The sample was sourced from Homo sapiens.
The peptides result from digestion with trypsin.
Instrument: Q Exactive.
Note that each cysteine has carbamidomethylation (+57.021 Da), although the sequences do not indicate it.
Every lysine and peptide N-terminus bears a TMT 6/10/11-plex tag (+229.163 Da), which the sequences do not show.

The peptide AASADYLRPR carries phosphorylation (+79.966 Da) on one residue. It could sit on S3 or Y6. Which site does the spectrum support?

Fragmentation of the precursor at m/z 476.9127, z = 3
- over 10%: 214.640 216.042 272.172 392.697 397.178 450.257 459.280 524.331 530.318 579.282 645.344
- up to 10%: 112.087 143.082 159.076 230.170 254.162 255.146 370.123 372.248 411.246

The evidence from y5^2 at 392.697, b3 at 459.280 and b5 at 645.344 fits Y6 and not S3. site: Y6 | peptide: AASADY(+79.97)LRPR.

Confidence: high
Annotation:
645.344 b5
392.697 y5^2
272.172 y2
524.331 y4-17
579.282 b8^2
459.280 b3
216.042 imm(Y(ph))
530.318 b4
214.640 y3^2
411.246 y3-17
372.248 b2
255.146 y2-17
112.087 imm(R-17)
254.162 y2-18
230.170 whole tag
159.076 internal AS